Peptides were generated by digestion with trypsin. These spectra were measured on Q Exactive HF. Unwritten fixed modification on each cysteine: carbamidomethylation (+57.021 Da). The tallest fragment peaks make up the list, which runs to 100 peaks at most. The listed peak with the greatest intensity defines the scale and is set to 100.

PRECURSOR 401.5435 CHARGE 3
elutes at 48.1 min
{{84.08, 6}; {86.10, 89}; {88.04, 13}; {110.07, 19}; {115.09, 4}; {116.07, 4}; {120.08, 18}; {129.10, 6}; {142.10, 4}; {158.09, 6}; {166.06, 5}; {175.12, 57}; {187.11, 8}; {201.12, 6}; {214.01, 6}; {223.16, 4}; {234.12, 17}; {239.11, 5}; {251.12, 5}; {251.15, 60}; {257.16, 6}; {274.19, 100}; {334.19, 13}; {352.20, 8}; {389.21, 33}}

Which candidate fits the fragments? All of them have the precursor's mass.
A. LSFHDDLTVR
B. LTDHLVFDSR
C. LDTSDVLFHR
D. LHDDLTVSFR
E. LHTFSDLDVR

E
b and y ions that find a matching peak: 3 for A, 1 for B, 1 for C, 2 for D and 5 for E.

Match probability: 99%
Assignments:
- Imm-L/I, 86.10
- Imm-D, 88.04
- Imm-H, 110.07
- Imm-F, 120.08
- y1-NH3, 158.09
- y1, 175.12
- a2, 223.16
- int(HT), 239.11
- b2, 251.15
- y2-NH3, 257.16
- y2, 274.19
- b3-H2O, 334.19
- b3, 352.20
- y3, 389.21